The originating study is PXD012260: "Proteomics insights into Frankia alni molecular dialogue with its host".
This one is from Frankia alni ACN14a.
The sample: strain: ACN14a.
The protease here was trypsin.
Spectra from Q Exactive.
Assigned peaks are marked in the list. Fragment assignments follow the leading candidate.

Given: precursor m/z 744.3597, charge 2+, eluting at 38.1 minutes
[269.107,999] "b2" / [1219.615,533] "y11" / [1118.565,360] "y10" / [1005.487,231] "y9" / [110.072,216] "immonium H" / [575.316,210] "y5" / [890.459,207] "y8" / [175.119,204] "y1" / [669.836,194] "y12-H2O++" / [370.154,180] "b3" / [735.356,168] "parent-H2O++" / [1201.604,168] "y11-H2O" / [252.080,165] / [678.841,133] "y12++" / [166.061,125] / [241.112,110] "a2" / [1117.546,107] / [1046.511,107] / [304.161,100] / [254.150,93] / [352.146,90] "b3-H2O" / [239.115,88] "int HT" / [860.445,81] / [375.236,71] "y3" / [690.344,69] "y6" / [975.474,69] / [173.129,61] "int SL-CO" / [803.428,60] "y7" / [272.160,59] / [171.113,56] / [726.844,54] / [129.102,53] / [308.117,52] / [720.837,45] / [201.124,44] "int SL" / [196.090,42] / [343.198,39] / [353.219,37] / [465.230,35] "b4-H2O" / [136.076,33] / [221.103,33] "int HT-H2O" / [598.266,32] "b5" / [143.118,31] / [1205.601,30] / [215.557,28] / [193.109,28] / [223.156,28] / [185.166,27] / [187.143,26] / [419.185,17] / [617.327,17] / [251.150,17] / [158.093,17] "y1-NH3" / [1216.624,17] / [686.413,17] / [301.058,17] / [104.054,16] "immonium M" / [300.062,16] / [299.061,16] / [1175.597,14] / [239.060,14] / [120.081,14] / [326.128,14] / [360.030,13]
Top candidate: MHTLDSLDAESLR (0.99)
Bonds covered: 10 of 12; From protein: Large ribosomal subunit protein bL19 (rplS, Q0RDP5); Position in protein: 1-13; Protein's organism: Frankia alni; Observed mass: 1486.705 Da